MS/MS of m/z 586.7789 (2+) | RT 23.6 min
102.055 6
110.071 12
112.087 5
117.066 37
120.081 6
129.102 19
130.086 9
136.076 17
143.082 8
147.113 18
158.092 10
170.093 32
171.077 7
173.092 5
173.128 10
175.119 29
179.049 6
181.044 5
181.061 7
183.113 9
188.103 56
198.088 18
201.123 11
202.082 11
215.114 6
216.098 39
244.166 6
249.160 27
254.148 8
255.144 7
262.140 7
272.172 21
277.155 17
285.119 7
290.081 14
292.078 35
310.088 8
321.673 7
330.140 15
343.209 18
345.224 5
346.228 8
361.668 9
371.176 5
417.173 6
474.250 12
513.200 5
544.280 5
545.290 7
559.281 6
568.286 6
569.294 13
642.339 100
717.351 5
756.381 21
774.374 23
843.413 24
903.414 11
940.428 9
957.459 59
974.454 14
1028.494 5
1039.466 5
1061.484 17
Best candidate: (+57.02)-SANSNPAMAPR
Estimated confidence: 85%
Also possible: nothing close
Modified residues: carbamidomethylation on the N-terminus
Calculated mass: 1171.5404 Da
Bond coverage: 10 of 10
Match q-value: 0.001
Stretches of unproven order: none
Identified fragments: 175.119 -> y1 | 272.172 -> y2 | 343.209 -> y3 | 474.250 -> y4 | 545.290 -> y5 | 642.339 -> y6 | 321.673 -> y6++ | 756.381 -> y7 | 843.413 -> y8 | 957.459 -> y9 | 1028.494 -> y10 | 216.098 -> b2 | 330.140 -> b3 | 417.173 -> b4 | 158.092 -> y1-NH3 | 255.144 -> y2-NH3 | 940.428 -> y9-NH3 | 198.088 -> b2-H2O | 513.200 -> b5-H2O | 117.066 -> a1 | 188.103 -> a2 | 202.082 -> NS internal | 371.176 -> PAMA internal | 112.087 -> immonium R-NH3

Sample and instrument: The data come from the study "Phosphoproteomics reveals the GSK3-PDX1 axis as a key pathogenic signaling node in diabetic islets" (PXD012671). Species listed for the study: Homo sapiens and Mus musculus. Sample details: material: pancreatic islets. Digestion enzyme: trypsin. Measured on Q Exactive (HCD).